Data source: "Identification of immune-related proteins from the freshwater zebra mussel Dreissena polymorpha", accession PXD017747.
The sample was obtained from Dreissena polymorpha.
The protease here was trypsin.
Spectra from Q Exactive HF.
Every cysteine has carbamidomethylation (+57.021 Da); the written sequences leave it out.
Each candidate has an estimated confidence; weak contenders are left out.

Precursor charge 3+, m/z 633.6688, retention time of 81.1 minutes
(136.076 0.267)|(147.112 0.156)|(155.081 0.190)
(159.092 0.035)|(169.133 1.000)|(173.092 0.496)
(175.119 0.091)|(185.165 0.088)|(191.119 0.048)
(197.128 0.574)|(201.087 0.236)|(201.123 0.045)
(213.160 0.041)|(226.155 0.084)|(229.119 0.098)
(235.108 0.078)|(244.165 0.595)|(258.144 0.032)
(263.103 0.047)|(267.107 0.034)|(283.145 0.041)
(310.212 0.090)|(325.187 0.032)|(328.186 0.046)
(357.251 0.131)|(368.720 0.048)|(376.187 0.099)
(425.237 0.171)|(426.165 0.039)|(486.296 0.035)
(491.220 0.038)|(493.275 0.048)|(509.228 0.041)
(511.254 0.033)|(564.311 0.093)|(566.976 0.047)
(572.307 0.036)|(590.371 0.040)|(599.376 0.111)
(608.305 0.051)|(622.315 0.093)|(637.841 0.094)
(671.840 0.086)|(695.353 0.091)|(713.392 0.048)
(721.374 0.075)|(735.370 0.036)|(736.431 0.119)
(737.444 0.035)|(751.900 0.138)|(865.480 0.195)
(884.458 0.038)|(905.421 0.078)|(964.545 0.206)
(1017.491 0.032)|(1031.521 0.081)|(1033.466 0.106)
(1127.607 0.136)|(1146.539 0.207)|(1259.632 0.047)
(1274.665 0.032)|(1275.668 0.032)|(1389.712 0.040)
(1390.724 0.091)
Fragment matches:
| m/z | ion |
|---|---|
| 169.133 | int(PV-CO) |
| 244.165 | y2 |
| 197.128 | int(PV) |
| 173.092 | a2 |
| 136.076 | Imm-Y |
| 201.087 | b2 |
| 964.545 | y8 |
| 865.480 | y7 |
| 425.237 | int(PVLD) |
| 147.112 | y1 |
| 751.900 | y12++ |
| 1127.607 | y9 |
| 357.251 | y3 |
| 736.431 | y6 |
| 599.376 | y5 |
| 376.187 | int(LDF) |
| 229.119 | int(LD) |
| 637.841 | y10++ |
| 564.311 | y9++ |
| 695.353 | y11++ |
| 310.212 | int(PVL) |
| 185.165 | int(VL-CO) |
| 226.155 | y2-H2O |
| 235.108 | int(DF-CO) |
| 493.275 | int(HLEL) |
| 368.720 | y6++ |
| 263.103 | int(DF) |
| 566.976 | y14+++ |
| 328.186 | int(VLD) |
| 201.123 | int(LD-CO) |
| 213.160 | int(VL) |
| 1389.712 | y11 |
| 426.165 | int(DFY) |
| 572.307 | int(PVLDF) |
| 735.370 | int(PVLDFY) |
| 486.296 | y4 |
| 267.107 | int(EH) |
| 1275.668 | y10 isotope |
| 1274.665 | y10 |
Suggested sequence: AEPVLDFYVEHLELPK
Confidence: firm, 99%
PTMs: none | Elemental formula: C90H135N19O26 | Calculated mass: 1897.9826 Da | Mass error: +1.1 ppm | Share of listed intensity explained: 78% | Bond coverage: 13 of 15 | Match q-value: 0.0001 | From protein: Calsyntenin C-terminal domain-containing protein (DPMN_047792, A0A9D4DAD5) | Location: 175-190 | Residues whose order the peaks leave open: A1-E2, P3-V4